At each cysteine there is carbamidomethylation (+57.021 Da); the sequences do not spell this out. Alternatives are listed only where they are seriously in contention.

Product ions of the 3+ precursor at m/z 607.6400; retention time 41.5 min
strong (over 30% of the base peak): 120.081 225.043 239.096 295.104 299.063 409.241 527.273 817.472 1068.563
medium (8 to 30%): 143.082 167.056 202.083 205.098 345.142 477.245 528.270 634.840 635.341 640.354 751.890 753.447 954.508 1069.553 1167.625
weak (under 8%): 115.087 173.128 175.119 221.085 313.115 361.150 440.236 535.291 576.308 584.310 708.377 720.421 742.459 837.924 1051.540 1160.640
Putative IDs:
* FGNSFTVNSNLISHQR (confidence 0.99)
Theoretical neutral mass: 1819.8965 Da
Bonds covered: 12 of 15
Source protein: Zinc finger protein 3 (ZNF3, P17036)
Precursor neutral mass: 1819.898 Da
Fragment matches: [(120.08, "imm(F)"), (175.12, "y1"), (205.10, "b2"), (440.24, "y3"), (527.27, "y4"), (584.31, "y10^2+"), (634.84, "y11^2+"), (635.34, "y11^2+ isotope"), (640.35, "y5"), (708.38, "y12^2+"), (751.89, "y13^2+"), (753.45, "y6"), (954.51, "y8"), (1051.54, "y9-NH3"), (1068.56, "y9"), (1167.63, "y10")]

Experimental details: The sample was prepared from Homo sapiens. How were the ions fragmented? By HCD.